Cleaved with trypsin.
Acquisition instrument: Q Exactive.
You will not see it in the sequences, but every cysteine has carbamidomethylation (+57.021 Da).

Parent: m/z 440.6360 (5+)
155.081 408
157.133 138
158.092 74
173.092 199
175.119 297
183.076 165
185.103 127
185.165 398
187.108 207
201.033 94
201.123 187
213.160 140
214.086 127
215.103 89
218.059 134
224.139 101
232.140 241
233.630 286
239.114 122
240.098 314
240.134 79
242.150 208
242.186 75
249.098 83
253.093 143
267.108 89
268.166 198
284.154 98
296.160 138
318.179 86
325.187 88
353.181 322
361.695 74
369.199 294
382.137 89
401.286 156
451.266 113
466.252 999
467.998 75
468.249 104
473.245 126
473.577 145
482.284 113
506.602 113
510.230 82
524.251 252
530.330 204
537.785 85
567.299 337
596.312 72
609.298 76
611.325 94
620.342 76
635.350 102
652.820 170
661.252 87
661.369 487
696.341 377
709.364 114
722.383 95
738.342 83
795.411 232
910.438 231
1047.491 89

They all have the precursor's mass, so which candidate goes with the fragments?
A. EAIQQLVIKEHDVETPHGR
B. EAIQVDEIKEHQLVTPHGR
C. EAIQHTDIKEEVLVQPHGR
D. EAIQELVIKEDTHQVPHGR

Answer A: EAIQQLVIKEHDVETPHGR.

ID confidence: 99%
Fragment annotation: {"y1-17": 158.09, "a2": 173.09, "y1": 175.12, "b2-18": 183.08, "y3(2+)": 185.10, "internal-LV-28": 185.17, "internal-DV-28": 187.11, "internal-LV": 213.16, "internal-DV": 215.10, "y2": 232.14, "y4(2+)": 233.63, "internal-EH-28": 239.11, "internal-IQ": 242.15, "internal-IK": 242.19, "internal-EH-18": 249.10, "internal-HD": 253.09, "internal-EH": 267.11, "y5(2+)": 284.15, "b3-18": 296.16, "y3": 369.20, "internal-EHD": 382.14, "y4": 466.25, "y12(3+)": 473.25, "y12(3+) M+1": 473.58, "internal-KEHD": 510.23, "y9(2+)": 524.25, "y5": 567.30, "y11(2+)": 652.82, "y6": 696.34, "y12(2+)": 709.36, "y7": 795.41, "y8": 910.44, "y9": 1047.49}